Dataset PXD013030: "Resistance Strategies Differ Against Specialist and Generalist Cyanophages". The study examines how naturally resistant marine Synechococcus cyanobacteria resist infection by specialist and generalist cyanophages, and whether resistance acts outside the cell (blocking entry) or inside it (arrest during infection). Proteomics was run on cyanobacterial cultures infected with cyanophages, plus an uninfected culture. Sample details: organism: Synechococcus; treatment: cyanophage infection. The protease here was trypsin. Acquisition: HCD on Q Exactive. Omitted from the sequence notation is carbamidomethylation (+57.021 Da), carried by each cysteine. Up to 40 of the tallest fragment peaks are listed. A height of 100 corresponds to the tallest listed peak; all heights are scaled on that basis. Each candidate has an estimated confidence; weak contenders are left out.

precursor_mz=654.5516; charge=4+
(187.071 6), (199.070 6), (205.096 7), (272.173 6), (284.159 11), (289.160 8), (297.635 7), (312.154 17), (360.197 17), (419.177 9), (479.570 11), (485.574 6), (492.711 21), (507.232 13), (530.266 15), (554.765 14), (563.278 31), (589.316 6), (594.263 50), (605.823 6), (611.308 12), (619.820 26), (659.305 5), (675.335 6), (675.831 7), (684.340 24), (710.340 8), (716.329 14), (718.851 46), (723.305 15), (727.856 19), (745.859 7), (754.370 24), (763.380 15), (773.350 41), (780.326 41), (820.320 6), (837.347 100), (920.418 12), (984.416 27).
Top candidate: [Acetyl]-M[Oxidation]DLSKPSTQANLESAFGGESM[Oxidation]ANR
Confidence: 0.60
Alternatives: M[Oxidation]DLSK[Acetyl]PSTQANLESAFGGESM[Oxidation]ANR (0.25)
Localization is not certain.
Observed mass: 2614.177 Da
Marked peaks under the best match: 187.07 internal GE, 205.10 internal FG, 289.16 y2, 297.64 y5++, 360.20 y3, 419.18 y8++, 492.71 y9++, 507.23 y4, 530.27 y5-CH4SO, 594.26 y5, 659.31 y6-CH4SO, 716.33 y7-CH4SO, 723.31 y6, 773.35 y8-CH4SO, 780.33 y7, 820.32 y8-NH3, 837.35 y8, 920.42 y9-CH4SO, 984.42 y9